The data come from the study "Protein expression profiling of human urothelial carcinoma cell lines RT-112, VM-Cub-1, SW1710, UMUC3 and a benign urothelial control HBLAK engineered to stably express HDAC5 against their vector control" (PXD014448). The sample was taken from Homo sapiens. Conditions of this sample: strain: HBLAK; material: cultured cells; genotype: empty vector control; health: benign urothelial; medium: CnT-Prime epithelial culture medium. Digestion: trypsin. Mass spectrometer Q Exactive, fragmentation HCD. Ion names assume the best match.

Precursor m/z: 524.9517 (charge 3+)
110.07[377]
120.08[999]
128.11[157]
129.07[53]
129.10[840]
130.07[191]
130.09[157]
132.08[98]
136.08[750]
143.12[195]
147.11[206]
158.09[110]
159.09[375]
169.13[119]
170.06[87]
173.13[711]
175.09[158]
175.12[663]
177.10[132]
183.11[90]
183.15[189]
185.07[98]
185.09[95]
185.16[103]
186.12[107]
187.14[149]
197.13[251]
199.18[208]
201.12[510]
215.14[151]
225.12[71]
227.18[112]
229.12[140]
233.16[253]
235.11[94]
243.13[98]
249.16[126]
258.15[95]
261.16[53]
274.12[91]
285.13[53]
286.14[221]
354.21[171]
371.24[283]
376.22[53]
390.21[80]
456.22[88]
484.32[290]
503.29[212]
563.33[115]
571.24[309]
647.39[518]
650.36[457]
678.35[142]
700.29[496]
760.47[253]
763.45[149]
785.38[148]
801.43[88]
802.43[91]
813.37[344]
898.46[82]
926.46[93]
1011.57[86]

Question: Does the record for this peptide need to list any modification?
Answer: The answer is no.

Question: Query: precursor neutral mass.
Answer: It comes to 1571.833 Da, via (m/z − 1.00728) × 3.

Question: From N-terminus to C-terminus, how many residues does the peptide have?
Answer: Its length is 13 residues.

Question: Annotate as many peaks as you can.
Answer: 175.12 (y(1)+), 371.24 (y(3)+), 186.12 (y(3)++), 484.32 (y(4)+), 647.39 (y(5)+), 760.47 (y(6)+), 456.22 (b(4)+), 571.24 (b(5)+), 700.29 (b(6)+), 813.37 (b(7)+), 926.46 (b(8)+), 158.09 (y(1)-NH3+), 354.21 (y(3)-NH3+), 785.38 (a(7)+), 898.46 (a(8)+), 136.08 (imm Y)

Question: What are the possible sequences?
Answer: RSPDDELLYLPVR
Est. probability: 99%

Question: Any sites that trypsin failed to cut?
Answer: Missed sites: 1, after R1.

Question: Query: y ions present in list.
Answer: y1, y3, y4, y5 and y6.

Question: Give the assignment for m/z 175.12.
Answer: mz=175.12; ion=y(1)+; description=the last residue (R), charge 1+